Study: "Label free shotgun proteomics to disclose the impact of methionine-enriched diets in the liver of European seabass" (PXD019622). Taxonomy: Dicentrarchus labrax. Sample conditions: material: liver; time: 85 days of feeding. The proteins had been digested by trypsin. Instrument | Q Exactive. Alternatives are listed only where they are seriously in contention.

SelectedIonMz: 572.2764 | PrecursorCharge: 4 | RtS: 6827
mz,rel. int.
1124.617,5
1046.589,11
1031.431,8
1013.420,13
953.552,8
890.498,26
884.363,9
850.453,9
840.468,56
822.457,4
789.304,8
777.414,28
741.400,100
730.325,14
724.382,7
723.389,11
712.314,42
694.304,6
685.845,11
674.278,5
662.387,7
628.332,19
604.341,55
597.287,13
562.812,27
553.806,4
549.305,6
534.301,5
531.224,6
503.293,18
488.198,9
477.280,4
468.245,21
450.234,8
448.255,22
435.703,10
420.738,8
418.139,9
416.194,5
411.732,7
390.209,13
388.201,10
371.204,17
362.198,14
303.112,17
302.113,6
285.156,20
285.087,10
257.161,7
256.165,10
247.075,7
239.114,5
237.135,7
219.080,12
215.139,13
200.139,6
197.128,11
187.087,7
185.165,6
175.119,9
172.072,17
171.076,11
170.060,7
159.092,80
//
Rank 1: ELKDEDWDMGNIVHTLTNR [confident, 99%]
Mods: none | Elemental formula: C97H152N28O34S | Monoisotopic mass: 2285.0746 Da | Error: +0.8 ppm | Explained intensity: 74% | Bond coverage: 12 of 18 | From protein: 1,4-alpha-glucan branching enzyme (gbe1b, A0A8C4IFP1) | Residues: 436-454 | Taxon: Dicentrarchus labrax | Neutral mass: 2285.076 Da | Residues whose order the peaks leave open: E1-D6, T17-N18
Fragment annotation: y1 +R = 175.119, y3 +TN = 390.209, y4 +L = 503.293, y5 +T = 604.341, y6 +H = 741.400, y6^2 = 371.204, y7 +V = 840.468, y7^2 = 420.738, y8 +I = 953.552, y8^2 = 477.280, y9^2 +N = 534.301, y10 +G = 1124.617, y10^2 = 562.812, y11^2 +M = 628.332, y12^2 +D = 685.845, b6 = 730.325, b8 +WD = 1031.431, y6-18 = 723.389, y6-18^2 = 362.198, y7-18 = 822.457, y7-18^2 = 411.732, y10-18^2 = 553.806, b4-18 = 468.245, b5-18 = 597.287, b6-18 = 712.314, b8-18 = 1013.420, a2 = 215.139, int GN = 172.072, int DM-28 = 219.080, int VH = 237.135, int HT = 239.114, int DM = 247.075, int GNI = 285.156, int DW = 302.113, int MGN = 303.112, int MGNI = 416.194, int DMGN = 418.139, int KDED = 488.198, W immonium = 159.092